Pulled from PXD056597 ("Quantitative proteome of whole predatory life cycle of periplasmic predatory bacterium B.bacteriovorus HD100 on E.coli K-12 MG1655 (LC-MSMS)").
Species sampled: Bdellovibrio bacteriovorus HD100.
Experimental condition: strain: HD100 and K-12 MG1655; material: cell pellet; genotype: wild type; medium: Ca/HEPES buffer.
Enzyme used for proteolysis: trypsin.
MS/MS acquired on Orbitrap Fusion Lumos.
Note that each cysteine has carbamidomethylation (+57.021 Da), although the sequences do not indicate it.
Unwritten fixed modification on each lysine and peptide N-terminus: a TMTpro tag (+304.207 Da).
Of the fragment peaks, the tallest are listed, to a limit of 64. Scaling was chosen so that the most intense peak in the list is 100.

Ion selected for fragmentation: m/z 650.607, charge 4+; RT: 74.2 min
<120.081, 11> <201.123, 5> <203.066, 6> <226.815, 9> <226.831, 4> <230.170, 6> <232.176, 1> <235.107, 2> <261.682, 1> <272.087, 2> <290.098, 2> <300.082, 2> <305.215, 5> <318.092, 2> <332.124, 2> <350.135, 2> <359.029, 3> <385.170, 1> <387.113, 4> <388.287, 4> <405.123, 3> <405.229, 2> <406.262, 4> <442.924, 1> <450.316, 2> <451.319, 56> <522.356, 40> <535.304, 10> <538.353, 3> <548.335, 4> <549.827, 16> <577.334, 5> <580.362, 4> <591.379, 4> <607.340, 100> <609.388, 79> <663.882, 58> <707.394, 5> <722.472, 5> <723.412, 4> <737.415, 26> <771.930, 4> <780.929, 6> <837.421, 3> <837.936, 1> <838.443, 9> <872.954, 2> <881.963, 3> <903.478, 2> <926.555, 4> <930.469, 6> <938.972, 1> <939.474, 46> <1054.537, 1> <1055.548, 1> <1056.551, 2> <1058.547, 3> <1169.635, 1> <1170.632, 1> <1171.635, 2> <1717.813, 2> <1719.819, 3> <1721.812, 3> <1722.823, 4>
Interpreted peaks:
  451.32 y1
  522.36 y2
  261.68 y2²⁺
  609.39 y3
  722.47 y4
  406.26 b1
  535.30 b2
  549.83 b4²⁺
  607.34 b5²⁺
  663.88 b6²⁺
  737.42 b7²⁺
  780.93 b8²⁺
  838.44 b9²⁺
  881.96 b10²⁺
  939.47 b11²⁺
  591.38 y3-H2O
  771.93 b8-H2O²⁺
  872.95 b10-H2O²⁺
  930.47 b11-H2O²⁺
  201.12 int(IS)
  203.07 int(SD)
  235.11 int(FS)
  272.09 int(SDS-H2O)
  290.10 int(SDS)
  300.08 int(DSD-H2O)
  318.09 int(DSD)
  332.12 int(FSD-H2O)
  350.14 int(FSD)
  405.12 int(SDSD)
  548.34 int(KD)
  120.08 immonium F
  305.22 whole tag
Proposed sequence: TEMKDIFSDSDISAK
Probability correct: 99%
Modifications: only the fixed ones
Calculated mass: 2598.4033 Da
Matched intensity: 84%
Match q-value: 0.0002
Source protein: DNA-directed RNA polymerase subunit beta (rpoB, Q6MJ09)
Residues: 1183-1197
Protein's organism: Bdellovibrio bacteriovorus